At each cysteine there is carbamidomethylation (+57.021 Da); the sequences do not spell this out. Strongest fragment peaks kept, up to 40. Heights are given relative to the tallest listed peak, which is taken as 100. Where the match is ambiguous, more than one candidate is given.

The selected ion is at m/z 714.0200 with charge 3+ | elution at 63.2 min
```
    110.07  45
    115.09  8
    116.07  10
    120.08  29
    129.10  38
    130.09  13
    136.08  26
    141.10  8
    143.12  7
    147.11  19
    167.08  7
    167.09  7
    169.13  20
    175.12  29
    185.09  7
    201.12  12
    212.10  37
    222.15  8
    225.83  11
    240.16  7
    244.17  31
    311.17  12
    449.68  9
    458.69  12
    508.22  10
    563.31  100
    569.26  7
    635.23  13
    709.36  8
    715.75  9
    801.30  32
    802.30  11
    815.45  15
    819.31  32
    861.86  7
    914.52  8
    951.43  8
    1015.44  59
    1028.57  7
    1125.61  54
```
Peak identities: 147.11 = y1, 244.17 = y2, 815.45 = y7, 914.52 = y8, 1028.57 = y9, 1125.61 = y10, 563.31 = y10 2+, 635.23 = b5, 819.31 = b7, 458.69 = b8 2+, 1015.44 = b9, 508.22 = b9 2+, 129.10 = y1-H2O, 130.09 = y1-NH3, 801.30 = b7-H2O, 802.30 = b7-NH3, 449.68 = b8-H2O 2+, 167.08 = int PS-H2O, 185.09 = int PS, 201.12 = int VT, 212.10 = int PN, 311.17 = int VPN, 569.26 = int PNVEE
Candidate: KDM[Oxidation]DEPSPVPNVEEVTLPK - high, 99%
Modifications: oxidation on M3 | Molecular formula: C92H150N22O34S | Calculated monoisotopic mass: 2139.0406 Da | Error: -1.1 ppm | Intensity explained: 69% | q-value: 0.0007 | From protein: SWI/SNF complex subunit SMARCC2 (SMARCC2, Q8TAQ2) | Species: Homo sapiens | Observed mass: 2139.038 Da | Specificity: one end was not made by the enzyme | Order not fixed by the main ion series: K1-E5, P6-S7, E13-L17

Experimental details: The sample comes from Homo sapiens. Sample conditions: strain: Expi293F; material: purified recombinant PBAF complex bound to acetylated nucleosome; treatment: DSS cross-linking with ADP-BeF3. Proteins were subjected to digestion with trypsin. Instrument: Q Exactive (fragmentation by HCD).